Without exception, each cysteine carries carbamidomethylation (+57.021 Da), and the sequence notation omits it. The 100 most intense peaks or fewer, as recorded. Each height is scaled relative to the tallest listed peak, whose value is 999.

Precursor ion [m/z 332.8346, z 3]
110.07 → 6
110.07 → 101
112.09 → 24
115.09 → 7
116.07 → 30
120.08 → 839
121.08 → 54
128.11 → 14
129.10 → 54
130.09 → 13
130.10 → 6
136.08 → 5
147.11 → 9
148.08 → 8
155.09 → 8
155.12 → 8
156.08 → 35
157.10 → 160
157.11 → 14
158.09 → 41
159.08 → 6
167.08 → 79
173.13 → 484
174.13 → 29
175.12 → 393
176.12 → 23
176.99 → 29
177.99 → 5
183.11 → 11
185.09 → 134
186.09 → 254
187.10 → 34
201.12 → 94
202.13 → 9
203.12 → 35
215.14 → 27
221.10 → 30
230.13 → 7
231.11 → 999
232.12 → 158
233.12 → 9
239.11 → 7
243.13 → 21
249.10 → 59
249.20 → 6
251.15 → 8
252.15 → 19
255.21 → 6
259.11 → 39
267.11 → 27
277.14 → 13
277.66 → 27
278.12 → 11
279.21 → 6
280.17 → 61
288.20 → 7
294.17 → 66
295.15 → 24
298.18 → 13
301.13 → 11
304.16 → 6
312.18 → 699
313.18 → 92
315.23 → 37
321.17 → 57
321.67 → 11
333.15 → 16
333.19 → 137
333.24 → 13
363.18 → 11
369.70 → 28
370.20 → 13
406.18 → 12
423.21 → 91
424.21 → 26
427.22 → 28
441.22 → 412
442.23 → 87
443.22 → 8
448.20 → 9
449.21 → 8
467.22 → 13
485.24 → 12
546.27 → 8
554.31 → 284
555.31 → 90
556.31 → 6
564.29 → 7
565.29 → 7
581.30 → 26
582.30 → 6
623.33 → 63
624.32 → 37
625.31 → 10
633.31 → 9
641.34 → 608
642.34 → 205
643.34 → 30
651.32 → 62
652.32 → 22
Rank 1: (-17.03)-QFPSLEHR (0.99)
Theoretical neutral mass: 995.4825 Da; Share of listed intensity explained: 85%; Bonds covered: 6 of 7
Peak labels: 110.07 = imm(H), 112.09 = imm(R-NH3), 120.08 = imm(F), 121.08 = imm(F) 13C, 157.10 = internal PS-CO, 157.11 = y(1)-H2O, 158.09 = y(1)-NH3, 167.08 = internal PS-H2O, 173.13 = internal SL-CO, 174.13 = internal SL-CO 13C, 175.12 = y(1), 176.12 = y(1) 13C, 183.11 = internal SL-H2O, 185.09 = internal PS, 201.12 = internal SL, 202.13 = internal SL 13C, 215.14 = internal LE-CO, 231.11 = a(2), 232.12 = a(2) 13C, 233.12 = a(2) 13C2, 239.11 = internal EH-CO, 243.13 = internal LE, 249.10 = internal EH-H2O, 259.11 = b(2), 267.11 = internal EH, 277.66 = y(4)++, 280.17 = internal PSL-H2O, 294.17 = y(2)-H2O, 295.15 = y(2)-NH3, 298.18 = internal PSL, 312.18 = y(2), 313.18 = y(2) 13C, 321.17 = y(5)++, 321.67 = y(5)++ 13C, 369.70 = y(6)++, 370.20 = y(6)++ 13C, 423.21 = y(3)-H2O, 427.22 = internal PSLE, 441.22 = y(3), 442.23 = y(3) 13C, 467.22 = internal SLEH, 554.31 = y(4), 555.31 = y(4) 13C, 556.31 = y(4) 13C2, 623.33 = y(5)-H2O, 641.34 = y(5), 642.34 = y(5) 13C, 643.34 = y(5) 13C2

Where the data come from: Biological source: Homo sapiens. Proteolytic enzyme: trypsin. The experiment used HCD for fragmentation.